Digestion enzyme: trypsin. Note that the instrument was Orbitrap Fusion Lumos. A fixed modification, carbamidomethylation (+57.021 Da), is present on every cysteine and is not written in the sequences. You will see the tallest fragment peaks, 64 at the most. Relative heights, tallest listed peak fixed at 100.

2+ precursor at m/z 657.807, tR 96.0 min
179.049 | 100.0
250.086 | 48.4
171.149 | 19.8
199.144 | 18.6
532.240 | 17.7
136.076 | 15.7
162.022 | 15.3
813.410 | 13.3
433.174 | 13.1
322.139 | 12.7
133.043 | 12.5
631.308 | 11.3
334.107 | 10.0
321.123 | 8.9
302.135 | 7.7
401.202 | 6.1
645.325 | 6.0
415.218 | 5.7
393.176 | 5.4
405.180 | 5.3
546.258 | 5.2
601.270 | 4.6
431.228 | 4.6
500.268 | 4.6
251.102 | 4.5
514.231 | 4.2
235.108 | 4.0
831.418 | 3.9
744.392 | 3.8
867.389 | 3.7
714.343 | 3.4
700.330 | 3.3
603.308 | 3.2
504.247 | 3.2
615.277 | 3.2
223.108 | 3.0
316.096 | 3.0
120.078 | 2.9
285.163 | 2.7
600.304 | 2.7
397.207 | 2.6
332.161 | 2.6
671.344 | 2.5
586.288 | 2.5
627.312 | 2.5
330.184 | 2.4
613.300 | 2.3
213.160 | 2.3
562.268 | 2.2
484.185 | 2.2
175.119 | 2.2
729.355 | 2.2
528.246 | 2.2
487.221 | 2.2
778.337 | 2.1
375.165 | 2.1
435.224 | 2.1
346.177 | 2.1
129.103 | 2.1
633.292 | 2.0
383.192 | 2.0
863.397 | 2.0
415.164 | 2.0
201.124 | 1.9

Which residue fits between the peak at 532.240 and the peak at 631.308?
The separation is 99.068, consistent with valine (V) at residue mass 99.068.

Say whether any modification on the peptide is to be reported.
No reportable modification.

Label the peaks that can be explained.
179.049: y1 +C; 250.086: y2 +A; 321.123: y3 +A; 484.185: y4 +Y; 199.144: b2 +VV; 330.184: b3 +M; 532.240: b5 +SD; 631.308: b6 +V; 744.392: b7 +L; 831.418: b8 +S; 514.231: b5-H2O; 613.300: b6-H2O; 813.410: b8-H2O; 171.149: a2; 504.247: a5; 201.124: LS internal; 213.160: VL internal; 223.108: SY-CO internal; 235.108: YA internal; 251.102: SY internal; 302.135: SDV internal; 316.096: MSD-H2O internal; 322.139: SYA internal; 334.107: MSD internal; 393.176: SYAA internal; 415.218: SDVL internal; 433.174: VMSD internal; 435.224: LSYA internal; 133.043: imm C(cam); 136.076: imm Y

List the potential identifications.
VVMSDVLSYAAC
Estimated confidence: 99%
Not ruled out: none